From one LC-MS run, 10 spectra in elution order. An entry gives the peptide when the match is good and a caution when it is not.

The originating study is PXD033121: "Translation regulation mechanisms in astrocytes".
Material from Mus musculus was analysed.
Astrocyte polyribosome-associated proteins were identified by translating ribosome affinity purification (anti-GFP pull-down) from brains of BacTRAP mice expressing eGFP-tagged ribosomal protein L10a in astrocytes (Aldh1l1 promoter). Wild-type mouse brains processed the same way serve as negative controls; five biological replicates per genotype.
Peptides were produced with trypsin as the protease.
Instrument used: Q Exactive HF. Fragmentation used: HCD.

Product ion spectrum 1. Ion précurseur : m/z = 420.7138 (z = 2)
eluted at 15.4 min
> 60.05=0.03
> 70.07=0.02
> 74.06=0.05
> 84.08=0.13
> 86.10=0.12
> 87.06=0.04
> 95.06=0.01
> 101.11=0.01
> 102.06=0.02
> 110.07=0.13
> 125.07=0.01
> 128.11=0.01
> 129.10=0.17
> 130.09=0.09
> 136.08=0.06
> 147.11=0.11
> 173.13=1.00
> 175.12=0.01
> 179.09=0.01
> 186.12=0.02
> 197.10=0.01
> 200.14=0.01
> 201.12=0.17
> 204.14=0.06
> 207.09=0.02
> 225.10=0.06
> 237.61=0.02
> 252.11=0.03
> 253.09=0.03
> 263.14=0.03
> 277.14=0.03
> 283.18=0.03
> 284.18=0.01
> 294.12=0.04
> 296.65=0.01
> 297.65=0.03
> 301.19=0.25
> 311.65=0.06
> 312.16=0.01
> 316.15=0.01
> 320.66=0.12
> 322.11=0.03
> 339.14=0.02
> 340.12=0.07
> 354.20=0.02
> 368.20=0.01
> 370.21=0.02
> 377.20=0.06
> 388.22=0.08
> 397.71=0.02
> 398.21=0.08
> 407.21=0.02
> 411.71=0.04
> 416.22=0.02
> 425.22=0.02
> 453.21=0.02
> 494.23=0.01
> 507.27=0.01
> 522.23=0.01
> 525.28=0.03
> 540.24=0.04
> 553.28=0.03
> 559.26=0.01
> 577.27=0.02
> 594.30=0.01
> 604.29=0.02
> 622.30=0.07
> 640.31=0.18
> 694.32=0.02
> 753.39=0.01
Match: SLS[Formyl]HSPGK
P(correct): 85%
PTMs: formylation on S3; Molecular formula: C35H57N11O13; Error: -0.8 ppm; Share of listed intensity explained: 82%; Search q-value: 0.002; Neutral mass: 839.413 Da
Fragment assignments: 147.11 [y1]; 204.14 [y2]; 301.19 [y3]; 388.22 [y4]; 525.28 [y5]; 263.14 [y5^2+]; 640.31 [y6]; 320.66 [y6^2+]; 753.39 [y7]; 377.20 [y7^2+]; 201.12 [b2]; 316.15 [b3]; 453.21 [b4]; 540.24 [b5]; 694.32 [b7]; 129.10 [y1-H2O]; 130.09 [y1-NH3]; 186.12 [y2-H2O]; 283.18 [y3-H2O]; 370.21 [y4-H2O]; 507.27 [y5-H2O]; 622.30 [y6-H2O]; 311.65 [y6-H2O^2+]; 368.20 [y7-H2O^2+]; 522.23 [b5-H2O]; 60.05 [a1]; 173.13 [a2]; 411.71 [p-H2O^2+]; 197.10 [int(HS-CO)]; 207.09 [int(HS-H2O)]; 225.10 [int(HS)]; 322.11 [int(S[Formyl]HS-H2O)]; 340.12 [int(S[Formyl]HS)]; 70.07 [imm. P]; 84.08 [imm. K-NH3]; 86.10 [imm. L/I]; 101.11 [imm. K]; 110.07 [imm. H]

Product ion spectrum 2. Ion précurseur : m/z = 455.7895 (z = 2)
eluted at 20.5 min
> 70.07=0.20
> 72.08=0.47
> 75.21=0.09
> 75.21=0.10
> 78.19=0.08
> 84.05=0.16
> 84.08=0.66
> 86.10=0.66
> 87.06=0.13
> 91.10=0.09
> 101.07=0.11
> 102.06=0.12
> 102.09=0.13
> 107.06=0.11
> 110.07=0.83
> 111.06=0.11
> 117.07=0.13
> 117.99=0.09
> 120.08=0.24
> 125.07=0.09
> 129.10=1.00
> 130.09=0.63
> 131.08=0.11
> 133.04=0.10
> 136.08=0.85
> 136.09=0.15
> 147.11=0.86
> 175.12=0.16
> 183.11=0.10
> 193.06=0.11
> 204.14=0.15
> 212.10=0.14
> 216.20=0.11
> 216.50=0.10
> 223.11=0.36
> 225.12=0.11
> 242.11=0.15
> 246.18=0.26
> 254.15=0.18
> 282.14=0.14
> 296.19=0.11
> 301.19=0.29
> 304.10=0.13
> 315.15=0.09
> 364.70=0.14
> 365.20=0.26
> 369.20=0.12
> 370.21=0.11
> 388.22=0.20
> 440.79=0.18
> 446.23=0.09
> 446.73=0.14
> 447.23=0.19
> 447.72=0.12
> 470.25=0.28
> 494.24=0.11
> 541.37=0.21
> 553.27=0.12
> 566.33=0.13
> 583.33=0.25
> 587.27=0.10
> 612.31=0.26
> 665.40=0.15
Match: [Delta:H(2)C(2)]-SQKPVVVK
P(correct): 85%
PTMs: an acetaldehyde adduct on the N-terminus; Error: -0.3 ppm; Share of listed intensity explained: 37%; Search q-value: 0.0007; From protein: Large ribosomal subunit protein eL28 (Rpl28, P41105); Protein's organism: Mus musculus; Neutral mass: 909.564 Da
Fragment assignments: 147.11 [y1]; 246.18 [y2]; 541.37 [y5]; 242.11 [b2]; 370.21 [b3]; 566.33 [b5]; 665.40 [b6]; 129.10 [y1-H2O]; 130.09 [y1-NH3]; 296.19 [int(PVV)]; 70.07 [imm. P]; 72.08 [imm. V]; 84.05 [imm. Q-NH3]; 84.08 [imm. K-NH3]; 101.07 [imm. Q]

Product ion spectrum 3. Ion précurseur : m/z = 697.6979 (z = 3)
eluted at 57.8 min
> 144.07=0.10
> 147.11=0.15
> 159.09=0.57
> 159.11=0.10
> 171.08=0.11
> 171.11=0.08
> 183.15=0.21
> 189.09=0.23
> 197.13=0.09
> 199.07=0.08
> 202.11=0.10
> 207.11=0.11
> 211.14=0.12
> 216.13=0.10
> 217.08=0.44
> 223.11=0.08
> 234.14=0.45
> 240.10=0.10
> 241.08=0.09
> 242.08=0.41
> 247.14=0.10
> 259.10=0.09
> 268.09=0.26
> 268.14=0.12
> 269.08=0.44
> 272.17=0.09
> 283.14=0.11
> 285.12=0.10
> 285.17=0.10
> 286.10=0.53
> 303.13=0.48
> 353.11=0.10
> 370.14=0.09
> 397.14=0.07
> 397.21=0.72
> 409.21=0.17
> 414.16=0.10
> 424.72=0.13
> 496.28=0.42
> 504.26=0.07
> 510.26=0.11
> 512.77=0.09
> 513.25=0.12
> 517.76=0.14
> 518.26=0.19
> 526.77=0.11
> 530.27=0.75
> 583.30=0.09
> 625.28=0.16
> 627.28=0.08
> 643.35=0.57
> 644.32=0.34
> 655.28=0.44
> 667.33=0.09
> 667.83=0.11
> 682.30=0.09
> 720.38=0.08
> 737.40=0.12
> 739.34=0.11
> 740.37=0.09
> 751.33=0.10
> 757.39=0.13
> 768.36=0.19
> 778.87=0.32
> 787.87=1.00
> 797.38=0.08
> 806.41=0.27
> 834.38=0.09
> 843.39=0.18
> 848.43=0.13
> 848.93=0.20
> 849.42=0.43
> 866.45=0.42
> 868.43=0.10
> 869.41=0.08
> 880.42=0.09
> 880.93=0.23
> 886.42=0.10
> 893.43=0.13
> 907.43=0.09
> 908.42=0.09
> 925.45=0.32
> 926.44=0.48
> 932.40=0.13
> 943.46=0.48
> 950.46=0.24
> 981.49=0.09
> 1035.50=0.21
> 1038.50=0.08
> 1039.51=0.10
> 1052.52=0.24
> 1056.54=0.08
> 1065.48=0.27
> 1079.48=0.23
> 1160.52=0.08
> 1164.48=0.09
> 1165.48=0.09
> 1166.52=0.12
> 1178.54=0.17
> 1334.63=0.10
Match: not identified
Neutral mass: 2090.072 Da

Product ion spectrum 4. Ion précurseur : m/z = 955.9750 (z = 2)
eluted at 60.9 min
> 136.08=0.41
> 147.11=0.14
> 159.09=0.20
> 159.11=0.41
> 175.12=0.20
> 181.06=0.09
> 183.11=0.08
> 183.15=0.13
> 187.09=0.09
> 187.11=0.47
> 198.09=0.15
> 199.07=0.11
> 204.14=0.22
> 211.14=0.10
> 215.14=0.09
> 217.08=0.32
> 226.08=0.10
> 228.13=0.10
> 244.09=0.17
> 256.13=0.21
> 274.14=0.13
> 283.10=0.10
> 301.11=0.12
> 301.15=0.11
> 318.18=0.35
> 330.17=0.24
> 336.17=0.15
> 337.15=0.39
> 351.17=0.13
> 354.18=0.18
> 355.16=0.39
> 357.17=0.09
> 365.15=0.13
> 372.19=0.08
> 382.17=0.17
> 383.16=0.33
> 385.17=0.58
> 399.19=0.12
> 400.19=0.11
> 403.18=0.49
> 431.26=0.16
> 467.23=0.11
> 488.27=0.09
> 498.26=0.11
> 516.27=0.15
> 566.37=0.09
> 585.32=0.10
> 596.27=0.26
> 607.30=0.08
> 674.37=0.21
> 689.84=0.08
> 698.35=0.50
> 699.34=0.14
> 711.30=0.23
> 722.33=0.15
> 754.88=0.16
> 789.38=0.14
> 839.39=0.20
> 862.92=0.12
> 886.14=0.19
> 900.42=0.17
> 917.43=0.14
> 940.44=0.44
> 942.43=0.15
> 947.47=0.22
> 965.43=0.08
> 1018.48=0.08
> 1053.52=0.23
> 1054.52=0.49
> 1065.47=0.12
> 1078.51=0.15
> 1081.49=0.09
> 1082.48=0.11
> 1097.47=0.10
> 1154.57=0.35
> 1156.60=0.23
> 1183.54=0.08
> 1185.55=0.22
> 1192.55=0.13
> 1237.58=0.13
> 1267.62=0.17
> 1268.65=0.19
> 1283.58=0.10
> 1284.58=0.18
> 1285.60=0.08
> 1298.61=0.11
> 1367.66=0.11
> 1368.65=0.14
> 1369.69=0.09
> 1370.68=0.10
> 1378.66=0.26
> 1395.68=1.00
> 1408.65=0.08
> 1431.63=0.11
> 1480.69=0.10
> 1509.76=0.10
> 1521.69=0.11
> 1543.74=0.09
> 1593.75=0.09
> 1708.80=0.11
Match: unassigned
Neutral mass: 1909.935 Da

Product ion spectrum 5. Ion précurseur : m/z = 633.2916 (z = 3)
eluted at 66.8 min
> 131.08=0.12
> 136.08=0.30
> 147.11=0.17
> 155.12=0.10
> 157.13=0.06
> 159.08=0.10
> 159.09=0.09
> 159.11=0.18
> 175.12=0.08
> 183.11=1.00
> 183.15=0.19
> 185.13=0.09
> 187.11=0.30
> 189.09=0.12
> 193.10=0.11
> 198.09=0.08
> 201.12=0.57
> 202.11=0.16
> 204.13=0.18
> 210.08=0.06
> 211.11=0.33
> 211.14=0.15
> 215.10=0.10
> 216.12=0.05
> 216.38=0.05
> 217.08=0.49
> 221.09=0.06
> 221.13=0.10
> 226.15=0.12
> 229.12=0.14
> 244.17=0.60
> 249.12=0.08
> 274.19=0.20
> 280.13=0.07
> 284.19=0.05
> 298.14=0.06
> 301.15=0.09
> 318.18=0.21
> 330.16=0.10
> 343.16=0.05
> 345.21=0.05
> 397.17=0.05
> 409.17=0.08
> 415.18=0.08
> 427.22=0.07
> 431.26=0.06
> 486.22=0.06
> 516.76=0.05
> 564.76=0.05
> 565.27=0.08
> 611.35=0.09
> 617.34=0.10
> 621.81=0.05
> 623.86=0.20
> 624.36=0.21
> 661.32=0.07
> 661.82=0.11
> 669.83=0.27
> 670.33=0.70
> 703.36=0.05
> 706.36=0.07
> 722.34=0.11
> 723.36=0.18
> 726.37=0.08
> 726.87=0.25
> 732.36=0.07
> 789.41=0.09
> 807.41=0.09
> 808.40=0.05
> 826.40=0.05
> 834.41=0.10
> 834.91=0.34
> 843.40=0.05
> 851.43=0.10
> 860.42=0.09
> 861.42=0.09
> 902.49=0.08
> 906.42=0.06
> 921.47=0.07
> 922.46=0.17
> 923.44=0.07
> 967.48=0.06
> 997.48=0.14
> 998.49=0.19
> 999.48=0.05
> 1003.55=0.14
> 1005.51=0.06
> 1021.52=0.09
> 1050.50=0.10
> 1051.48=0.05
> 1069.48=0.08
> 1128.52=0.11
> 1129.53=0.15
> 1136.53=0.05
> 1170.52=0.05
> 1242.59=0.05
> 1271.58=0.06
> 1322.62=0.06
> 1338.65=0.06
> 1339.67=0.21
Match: ASGYTFTTYW[Trp->Kynurenin]M[Oxidation]HWVK
P(correct): 15%
Could also be: ASGYTFTTYWM[Oxidation]HW[Trp->Kynurenin]VK [15%]
Neutral mass: 1896.853 Da
Fragment assignments (top candidate): 147.11 [y1]; 906.42 [y6]; 1069.48 [y7]; 1170.52 [y8]; 1271.58 [y9]; 159.08 [b2]; 198.09 [b3-H2O]; 131.08 [a2]; 136.08 [imm. Y]; 159.09 [imm. W]

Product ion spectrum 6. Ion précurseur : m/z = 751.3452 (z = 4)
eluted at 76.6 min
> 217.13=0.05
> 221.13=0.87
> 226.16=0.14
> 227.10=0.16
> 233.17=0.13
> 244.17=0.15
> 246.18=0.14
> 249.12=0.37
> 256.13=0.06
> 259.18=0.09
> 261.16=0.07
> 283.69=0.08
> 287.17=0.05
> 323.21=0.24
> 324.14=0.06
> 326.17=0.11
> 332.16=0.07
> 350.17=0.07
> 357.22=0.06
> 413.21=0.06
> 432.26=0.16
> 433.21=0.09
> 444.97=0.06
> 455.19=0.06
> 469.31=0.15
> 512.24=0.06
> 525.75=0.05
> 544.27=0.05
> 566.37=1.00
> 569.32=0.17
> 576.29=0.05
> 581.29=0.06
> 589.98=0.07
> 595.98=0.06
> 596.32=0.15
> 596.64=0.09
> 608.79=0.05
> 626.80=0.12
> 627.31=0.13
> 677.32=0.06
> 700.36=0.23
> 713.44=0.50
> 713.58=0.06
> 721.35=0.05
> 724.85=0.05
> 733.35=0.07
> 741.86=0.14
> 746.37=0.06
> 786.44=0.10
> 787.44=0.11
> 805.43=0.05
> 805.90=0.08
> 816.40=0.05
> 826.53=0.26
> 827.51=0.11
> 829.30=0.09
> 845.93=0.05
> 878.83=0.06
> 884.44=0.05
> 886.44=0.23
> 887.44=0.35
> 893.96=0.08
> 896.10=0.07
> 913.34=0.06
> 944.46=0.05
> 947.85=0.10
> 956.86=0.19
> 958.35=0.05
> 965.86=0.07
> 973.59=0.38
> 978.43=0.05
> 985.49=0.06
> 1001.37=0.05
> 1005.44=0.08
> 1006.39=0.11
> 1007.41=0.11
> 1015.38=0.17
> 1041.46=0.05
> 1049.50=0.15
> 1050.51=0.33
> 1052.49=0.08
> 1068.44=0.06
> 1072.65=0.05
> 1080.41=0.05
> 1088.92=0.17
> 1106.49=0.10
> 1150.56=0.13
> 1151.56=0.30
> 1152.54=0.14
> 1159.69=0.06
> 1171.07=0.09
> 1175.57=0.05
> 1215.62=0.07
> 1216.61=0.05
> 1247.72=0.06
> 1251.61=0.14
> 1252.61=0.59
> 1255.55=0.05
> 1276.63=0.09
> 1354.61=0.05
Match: DC[Carbamidomethyl]GC[Carbamidomethyl]KPC[Carbamidomethyl]IC[Carbamidomethyl]T[Phospho]VPEVSSVFIFPPKPK
P(correct): 75%
Neutral mass: 3001.352 Da
Fragment assignments: 244.17 [y2]; 469.31 [y4]; 566.37 [y5]; 283.69 [y5^2+]; 713.44 [y6]; 357.22 [y6^2+]; 826.53 [y7]; 973.59 [y8]; 1072.65 [y9]; 1159.69 [y10]; 786.44 [y14^2+]; 829.30 [b13^2+]; 878.83 [b14^2+]; 965.86 [b16^2+]; 1015.38 [b17^2+]; 1088.92 [b18^2+]; 226.16 [y2-H2O]; 913.34 [b15-H2O^2+]; 956.86 [b16-H2O^2+]; 1006.39 [b17-H2O^2+]; 1080.41 [b18-NH3^2+]; 323.21 [int(PPK)]; 326.17 [int(VPE)]

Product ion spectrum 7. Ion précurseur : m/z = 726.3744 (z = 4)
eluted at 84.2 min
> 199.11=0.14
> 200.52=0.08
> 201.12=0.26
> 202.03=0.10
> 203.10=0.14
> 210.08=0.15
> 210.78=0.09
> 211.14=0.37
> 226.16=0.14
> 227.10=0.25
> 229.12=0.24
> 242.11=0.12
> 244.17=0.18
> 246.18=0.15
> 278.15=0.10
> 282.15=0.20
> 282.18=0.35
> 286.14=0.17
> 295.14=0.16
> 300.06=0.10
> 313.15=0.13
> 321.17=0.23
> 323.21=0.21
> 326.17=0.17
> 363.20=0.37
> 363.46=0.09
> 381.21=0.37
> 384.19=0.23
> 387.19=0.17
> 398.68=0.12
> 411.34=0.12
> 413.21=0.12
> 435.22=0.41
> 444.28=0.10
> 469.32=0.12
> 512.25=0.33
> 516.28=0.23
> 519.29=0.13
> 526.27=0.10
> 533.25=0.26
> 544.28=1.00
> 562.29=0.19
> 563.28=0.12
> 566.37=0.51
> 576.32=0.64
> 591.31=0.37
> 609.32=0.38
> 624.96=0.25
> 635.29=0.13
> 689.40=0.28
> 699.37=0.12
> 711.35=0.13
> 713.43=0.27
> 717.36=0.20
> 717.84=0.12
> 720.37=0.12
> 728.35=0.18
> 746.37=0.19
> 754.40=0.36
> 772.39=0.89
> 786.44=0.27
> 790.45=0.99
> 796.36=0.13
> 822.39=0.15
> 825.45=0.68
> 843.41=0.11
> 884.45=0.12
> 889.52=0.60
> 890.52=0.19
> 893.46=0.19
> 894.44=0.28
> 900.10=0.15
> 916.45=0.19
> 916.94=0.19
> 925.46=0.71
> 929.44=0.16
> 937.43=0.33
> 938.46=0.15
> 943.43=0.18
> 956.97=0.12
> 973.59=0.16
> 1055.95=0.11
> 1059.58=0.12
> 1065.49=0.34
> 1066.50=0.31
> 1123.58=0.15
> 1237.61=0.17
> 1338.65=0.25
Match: [Delta:H(2)C(2)]-TTPPSVYPLAPGSAAQTNSM[Oxidation]VTLGC[Carbamidomethyl]LVK
P(correct): 75%
Neutral mass: 2901.468 Da
Fragment assignments: 246.18 [y2]; 519.29 [y4]; 576.32 [y5]; 689.40 [y6]; 790.45 [y7]; 889.52 [y8]; 1123.58 [y10]; 562.29 [y10^2+]; 1237.61 [y11]; 1338.65 [y12]; 925.46 [y18^2+]; 229.12 [b2]; 326.17 [b3]; 609.32 [b6]; 772.39 [b7]; 893.46 [y18-CH4SO^2+]; 916.45 [y18-H2O^2+]; 916.94 [y18-NH3^2+]; 591.31 [b6-H2O]; 201.12 [a2]; 242.11 [int(PGS)]; 282.15 [int(PPS)]; 282.18 [int(PLA)]; 313.15 [int(APGS)]; 381.21 [int(PPSV)]; 384.19 [int(PGSAA)]; 512.25 [int(PGSAAQ)]; 544.28 [int(PPSVY)]

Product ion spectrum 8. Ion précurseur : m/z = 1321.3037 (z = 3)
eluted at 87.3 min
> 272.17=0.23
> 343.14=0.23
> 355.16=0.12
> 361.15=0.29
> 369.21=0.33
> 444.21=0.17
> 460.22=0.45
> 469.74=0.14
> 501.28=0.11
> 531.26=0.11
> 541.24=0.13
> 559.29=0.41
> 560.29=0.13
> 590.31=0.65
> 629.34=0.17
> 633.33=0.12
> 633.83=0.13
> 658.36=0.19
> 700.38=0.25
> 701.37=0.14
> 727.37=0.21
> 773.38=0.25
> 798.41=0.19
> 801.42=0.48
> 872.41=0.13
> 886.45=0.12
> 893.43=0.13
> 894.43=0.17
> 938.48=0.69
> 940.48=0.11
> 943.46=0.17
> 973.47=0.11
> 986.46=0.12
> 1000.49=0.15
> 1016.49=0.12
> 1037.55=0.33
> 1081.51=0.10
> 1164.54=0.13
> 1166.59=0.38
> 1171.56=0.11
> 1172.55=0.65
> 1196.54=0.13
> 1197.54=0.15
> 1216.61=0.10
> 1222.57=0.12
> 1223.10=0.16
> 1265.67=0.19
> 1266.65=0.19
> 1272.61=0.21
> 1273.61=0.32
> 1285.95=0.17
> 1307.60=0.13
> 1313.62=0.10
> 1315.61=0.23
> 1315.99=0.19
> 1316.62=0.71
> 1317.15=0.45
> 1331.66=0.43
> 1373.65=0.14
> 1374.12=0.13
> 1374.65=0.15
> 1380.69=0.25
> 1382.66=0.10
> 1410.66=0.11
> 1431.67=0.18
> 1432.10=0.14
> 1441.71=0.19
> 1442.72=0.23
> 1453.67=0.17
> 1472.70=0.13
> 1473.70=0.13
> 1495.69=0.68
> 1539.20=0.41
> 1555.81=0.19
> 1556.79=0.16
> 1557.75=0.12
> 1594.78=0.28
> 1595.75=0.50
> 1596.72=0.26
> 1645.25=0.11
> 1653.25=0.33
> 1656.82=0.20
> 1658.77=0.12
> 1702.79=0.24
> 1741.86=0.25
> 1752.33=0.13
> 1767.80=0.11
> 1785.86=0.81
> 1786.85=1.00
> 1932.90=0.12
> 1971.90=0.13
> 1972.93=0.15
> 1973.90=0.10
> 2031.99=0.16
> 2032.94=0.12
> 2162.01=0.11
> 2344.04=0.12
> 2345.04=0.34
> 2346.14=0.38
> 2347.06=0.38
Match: not identified
Neutral mass: 3960.889 Da

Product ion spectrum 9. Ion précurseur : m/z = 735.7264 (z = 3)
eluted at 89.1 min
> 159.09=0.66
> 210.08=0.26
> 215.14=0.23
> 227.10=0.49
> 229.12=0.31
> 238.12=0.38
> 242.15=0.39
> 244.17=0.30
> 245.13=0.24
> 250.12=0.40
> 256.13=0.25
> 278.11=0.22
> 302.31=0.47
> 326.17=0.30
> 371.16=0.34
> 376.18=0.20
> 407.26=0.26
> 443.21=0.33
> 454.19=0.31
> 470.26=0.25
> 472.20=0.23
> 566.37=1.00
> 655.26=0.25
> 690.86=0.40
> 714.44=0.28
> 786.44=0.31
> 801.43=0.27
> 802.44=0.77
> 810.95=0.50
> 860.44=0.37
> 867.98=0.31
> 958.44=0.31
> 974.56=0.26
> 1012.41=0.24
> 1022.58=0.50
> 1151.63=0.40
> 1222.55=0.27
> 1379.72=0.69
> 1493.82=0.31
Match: [Acetyl]-VNDTIQIDLETGKITDFIK
P(correct): 35%
Neutral mass: 2204.157 Da
Fragment assignments: 407.26 [y3]; 1022.58 [y9]; 1151.63 [y10]; 1379.72 [y12]; 810.95 [y14^2+]; 256.13 [b2]; 371.16 [b3]; 472.20 [b4]; 802.44 [y14-NH3^2+]; 238.12 [b2-H2O]; 454.19 [b4-H2O]; 376.18 [int(DFI)]; 470.26 [int(IQID)]

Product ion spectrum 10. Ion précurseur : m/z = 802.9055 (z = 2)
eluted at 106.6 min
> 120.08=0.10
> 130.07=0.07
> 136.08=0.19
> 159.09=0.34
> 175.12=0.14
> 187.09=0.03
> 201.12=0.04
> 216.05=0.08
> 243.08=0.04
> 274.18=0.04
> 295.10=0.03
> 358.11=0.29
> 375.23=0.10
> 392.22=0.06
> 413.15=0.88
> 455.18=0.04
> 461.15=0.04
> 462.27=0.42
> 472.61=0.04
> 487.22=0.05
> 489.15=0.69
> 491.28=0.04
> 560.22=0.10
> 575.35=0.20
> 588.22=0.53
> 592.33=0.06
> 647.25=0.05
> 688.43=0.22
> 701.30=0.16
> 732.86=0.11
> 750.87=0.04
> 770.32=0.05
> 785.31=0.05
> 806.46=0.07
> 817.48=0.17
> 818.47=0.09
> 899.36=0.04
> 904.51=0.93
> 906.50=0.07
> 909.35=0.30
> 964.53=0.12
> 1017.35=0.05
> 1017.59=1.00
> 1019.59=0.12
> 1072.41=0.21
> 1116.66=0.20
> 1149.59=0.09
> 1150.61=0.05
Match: C[Pyro-carbamidomethyl]VDMVISELISTVR
P(correct): 75%
Neutral mass: 1603.796 Da
Fragment assignments: 175.12 [y1]; 274.18 [y2]; 375.23 [y3]; 462.27 [y4]; 575.35 [y5]; 688.43 [y6]; 817.48 [y7]; 904.51 [y8]; 1017.59 [y9]; 1116.66 [y10]; 243.08 [b2]; 358.11 [b3]; 489.15 [b4]; 588.22 [b5]; 701.30 [b6]; 770.32 [b7-H2O]; 899.36 [b8-H2O]; 461.15 [a4]; 560.22 [a5]; 201.12 [int(IS)]